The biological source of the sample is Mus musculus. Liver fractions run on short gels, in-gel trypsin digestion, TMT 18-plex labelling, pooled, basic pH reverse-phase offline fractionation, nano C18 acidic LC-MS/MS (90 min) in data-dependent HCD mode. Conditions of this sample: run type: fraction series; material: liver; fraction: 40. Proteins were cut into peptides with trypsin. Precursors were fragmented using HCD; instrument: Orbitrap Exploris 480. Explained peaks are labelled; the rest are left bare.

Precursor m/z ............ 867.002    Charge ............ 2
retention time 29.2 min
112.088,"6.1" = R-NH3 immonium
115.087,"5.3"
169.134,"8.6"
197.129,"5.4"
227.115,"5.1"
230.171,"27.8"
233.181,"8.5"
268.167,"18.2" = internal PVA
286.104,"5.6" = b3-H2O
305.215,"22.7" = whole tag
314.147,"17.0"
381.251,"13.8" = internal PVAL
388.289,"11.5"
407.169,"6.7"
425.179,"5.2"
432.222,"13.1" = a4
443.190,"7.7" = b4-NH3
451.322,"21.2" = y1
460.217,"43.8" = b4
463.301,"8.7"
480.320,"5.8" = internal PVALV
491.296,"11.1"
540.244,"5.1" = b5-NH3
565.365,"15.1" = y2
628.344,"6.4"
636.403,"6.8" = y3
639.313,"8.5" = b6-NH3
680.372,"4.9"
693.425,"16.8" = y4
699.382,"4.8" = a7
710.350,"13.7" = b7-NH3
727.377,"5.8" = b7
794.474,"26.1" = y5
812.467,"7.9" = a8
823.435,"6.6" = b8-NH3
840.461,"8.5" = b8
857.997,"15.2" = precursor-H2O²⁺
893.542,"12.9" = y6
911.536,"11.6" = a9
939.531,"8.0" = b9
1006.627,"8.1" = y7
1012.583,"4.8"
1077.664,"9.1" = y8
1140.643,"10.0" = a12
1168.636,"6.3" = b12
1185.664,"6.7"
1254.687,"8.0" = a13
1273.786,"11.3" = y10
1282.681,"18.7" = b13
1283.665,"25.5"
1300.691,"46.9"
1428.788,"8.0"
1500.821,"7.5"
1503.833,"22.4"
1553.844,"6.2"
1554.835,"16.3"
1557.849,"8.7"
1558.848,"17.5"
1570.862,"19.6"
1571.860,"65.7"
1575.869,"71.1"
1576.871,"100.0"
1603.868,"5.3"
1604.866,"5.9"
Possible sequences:
1. (ac)-SSSRPVALVTGANK(tmtpro)	99%
PTMs: acetylation on the N-terminus and a TMTpro tag on K14
Theoretical neutral mass: 1731.9804 Da
Intensity explained: 41%
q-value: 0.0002
Protein match: Carbonyl reductase [NADPH] 1 (Cbr1, P48758)
Taxon: Mus musculus
Neutral mass: 1731.989 Da